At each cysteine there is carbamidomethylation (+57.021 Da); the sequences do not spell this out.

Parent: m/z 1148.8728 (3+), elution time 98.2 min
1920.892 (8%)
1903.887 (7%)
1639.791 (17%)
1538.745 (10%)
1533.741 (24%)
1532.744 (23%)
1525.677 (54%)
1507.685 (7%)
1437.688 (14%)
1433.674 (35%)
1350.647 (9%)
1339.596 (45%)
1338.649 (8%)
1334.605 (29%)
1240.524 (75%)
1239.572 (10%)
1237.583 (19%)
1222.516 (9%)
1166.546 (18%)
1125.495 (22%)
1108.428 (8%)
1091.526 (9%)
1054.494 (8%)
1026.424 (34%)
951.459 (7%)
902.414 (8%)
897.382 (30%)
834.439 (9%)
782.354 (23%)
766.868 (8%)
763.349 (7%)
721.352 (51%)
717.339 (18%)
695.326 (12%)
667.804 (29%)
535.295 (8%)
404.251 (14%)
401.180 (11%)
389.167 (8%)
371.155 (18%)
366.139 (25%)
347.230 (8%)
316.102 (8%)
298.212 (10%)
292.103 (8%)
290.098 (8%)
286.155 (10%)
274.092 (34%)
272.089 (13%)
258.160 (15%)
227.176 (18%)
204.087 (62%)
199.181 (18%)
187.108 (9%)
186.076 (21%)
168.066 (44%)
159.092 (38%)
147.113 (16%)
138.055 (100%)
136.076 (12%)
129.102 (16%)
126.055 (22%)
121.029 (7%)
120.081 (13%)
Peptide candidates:
* ILAYYHTNN(+0.98)NEVVSDSVWVDVKDSCMGSLK (confidence 55%)
* ILAYYHTN(+0.98)NNEVVSDSVWVDVKDSCMGSLK (confidence 35%)
Protein: Complement component c3-1 (C3, F8R8R0)
Neutral mass: 3443.597 Da
Peaks accounted for (best match):
y1 +K	147.11
y3 +SL	347.23
y4 +G	404.25
y5 +M	535.30
y6 +C	695.33
y7 +S	782.35
y8 +D	897.38
y11 +DVK	1239.57
y12 +V	1338.65
b2 +IL	227.18
b3 +A	298.21
b9	1091.53
b11 +NE	1334.61
b11^2+	667.80
b12 +V	1433.67
b12^2+	717.34
b13 +V	1532.74
b13^2+	766.87
b17	1920.89
y1-18	129.10
y13-17	1507.69
b16-18^2+	902.41
b17-17	1903.89
a2	199.18
internal-SDS-18	272.09
internal-SDS	290.10
internal-VSDS	389.17
internal-WVD	401.18
Y immonium	136.08
W immonium	159.09
b13 iso1	1533.74

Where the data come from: Source species: Dicentrarchus labrax. Experimental condition: material: blood serum. Protein cleavage by trypsin. The mass spectrometer was Orbitrap Exploris 480.